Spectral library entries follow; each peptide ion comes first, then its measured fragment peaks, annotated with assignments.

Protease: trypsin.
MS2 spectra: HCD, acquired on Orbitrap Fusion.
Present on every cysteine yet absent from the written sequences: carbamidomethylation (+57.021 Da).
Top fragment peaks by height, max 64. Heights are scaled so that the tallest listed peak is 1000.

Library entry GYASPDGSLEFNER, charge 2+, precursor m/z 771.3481
m=130.086;h=83
m=136.076;h=333 (imm Y)
m=143.118;h=67
m=147.113;h=117
m=157.097;h=64 (int SP-CO)
m=157.134;h=47
m=159.076;h=156 (int AS)
m=171.113;h=56
m=173.129;h=60 (int SL-CO)
m=173.461;h=151
m=173.470;h=42
m=175.119;h=245 (y1+)
m=180.102;h=49
m=185.092;h=76 (int SP)
m=185.129;h=43
m=185.165;h=81
m=187.144;h=99
m=193.097;h=646 (a2+)
m=197.128;h=50
m=200.139;h=74
m=201.123;h=78 (int SL)
m=207.113;h=42 (int YA-CO)
m=213.087;h=142 (int PD)
m=215.139;h=94
m=216.098;h=42 (int NE-CO)
m=221.092;h=431 (b2+)
m=228.135;h=62
m=229.118;h=53
m=232.112;h=63
m=235.108;h=61 (int YA)
m=242.150;h=41
m=244.093;h=56 (int NE)
m=247.109;h=77
m=249.123;h=68 (int EF-CO)
m=258.145;h=42 (int GSL)
m=263.103;h=42
m=270.109;h=66 (int PDG)
m=270.145;h=91
m=277.119;h=68 (int EF)
m=292.129;h=368 (b3+)
m=294.181;h=54
m=318.147;h=44
m=334.140;h=91
m=339.130;h=48
m=351.167;h=44 (a4+)
m=357.141;h=56 (int SPDG)
m=361.152;h=90 (b4-H2O+)
m=379.162;h=111 (b4+)
m=418.205;h=55 (y3+)
m=565.273;h=183 (y4+)
m=573.265;h=51 (y10-H2O++)
m=582.270;h=293 (y10++)
m=625.787;h=63 (y11++)
m=694.315;h=200 (y5+)
m=773.399;h=150
m=807.398;h=152 (y6+)
m=894.432;h=89 (y7+)
m=951.452;h=468 (y8+)
m=1066.479;h=283 (y9+)
m=1137.547;h=76
m=1146.512;h=54 (y10-NH3+)
m=1163.531;h=1000 (y10+)
m=1250.565;h=172 (y11+)
m=1321.599;h=78 (y12+)
Conf.: confident, 99%

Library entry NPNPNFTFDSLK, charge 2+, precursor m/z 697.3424
m=121.083;h=51
m=126.091;h=154
m=129.102;h=136 (y1-H2O+)
m=130.086;h=73 (y1-NH3+)
m=136.075;h=181
m=143.117;h=61
m=147.112;h=156 (y1+)
m=157.133;h=61
m=158.092;h=52
m=167.081;h=48
m=173.127;h=70
m=175.118;h=246
m=184.107;h=85 (a2+)
m=186.086;h=49
m=195.075;h=204 (b2-NH3+)
m=197.127;h=65
m=200.138;h=59
m=201.122;h=72
m=212.102;h=410 (b2+)
m=213.086;h=69
m=214.154;h=90
m=215.138;h=62
m=217.096;h=152
m=228.133;h=93
m=229.092;h=74
m=234.123;h=53
m=242.149;h=69
m=244.092;h=59
m=245.091;h=117
m=262.117;h=214
m=262.631;h=55
m=272.069;h=56
m=289.095;h=98
m=291.108;h=70
m=292.092;h=223
m=309.118;h=183 (b3-NH3+)
m=312.177;h=1000
m=326.145;h=67 (b3+)
m=342.176;h=69
m=347.228;h=88 (y3+)
m=374.133;h=48
m=391.160;h=114
m=400.127;h=68
m=461.176;h=45
m=462.254;h=70 (y4+)
m=524.256;h=490
m=534.769;h=58 (y9++)
m=609.322;h=90 (y5+)
m=653.298;h=207
m=679.248;h=52
m=710.370;h=126 (y6+)
m=737.391;h=75
m=766.382;h=180
m=837.418;h=168
m=843.490;h=63
m=857.437;h=80 (y7+)
m=934.437;h=52
m=951.460;h=239
m=957.533;h=48
m=971.480;h=56 (y8+)
m=1062.552;h=93
m=1068.531;h=371 (y9+)
m=1182.573;h=46 (y10+)
m=1263.580;h=64
Conf.: confident, 99%

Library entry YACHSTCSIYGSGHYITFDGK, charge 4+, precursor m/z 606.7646
m=173.129;h=105 (int SI-CO)
m=175.119;h=57
m=186.124;h=80 (y2-H2O+)
m=197.092;h=49
m=201.124;h=75 (int SI)
m=204.135;h=358 (y2+)
m=207.113;h=161 (a2+)
m=214.119;h=353
m=215.139;h=45 (int IT)
m=229.119;h=45
m=235.108;h=62 (b2+)
m=249.124;h=79 (int TF)
m=249.160;h=170 (int IY-CO)
m=277.119;h=57
m=277.155;h=67 (int IY)
m=279.134;h=1000
m=298.098;h=54 (int CH)
m=303.178;h=54
m=319.162;h=101 (y3+)
m=327.203;h=104
m=392.183;h=113
m=392.219;h=96
m=429.664;h=71
m=466.231;h=73 (y4+)
m=474.210;h=69
m=490.746;h=56 (y8++)
m=491.250;h=59 (y8++ isotope)
m=502.205;h=107
m=502.265;h=73
m=505.238;h=57
m=562.773;h=76 (y10++)
m=567.278;h=171 (y5+)
m=591.284;h=322 (y11++)
m=615.290;h=56
m=618.322;h=119
m=663.811;h=49 (y12-H2O++)
m=665.269;h=63
m=672.816;h=524 (y12++)
m=680.362;h=131 (y6+)
m=702.268;h=45 (b6-H2O+)
m=702.379;h=49
m=703.382;h=62
m=717.390;h=142
m=720.279;h=66 (b6+)
m=729.859;h=45
m=747.874;h=109
m=748.374;h=111
m=778.353;h=71
m=804.416;h=79
m=804.917;h=90
m=831.422;h=44
m=832.425;h=73
m=843.426;h=196 (y7+)
m=858.321;h=49
m=931.487;h=203
m=949.330;h=190 (b8-H2O+)
m=967.340;h=188 (b8+)
m=978.433;h=60
m=980.480;h=47 (y8+)
m=1062.415;h=62 (b9-H2O+)
m=1080.425;h=58 (b9+)
m=1141.497;h=96
m=1181.559;h=79 (y11+)
m=1344.622;h=56 (y12+)
Conf.: confident, 99%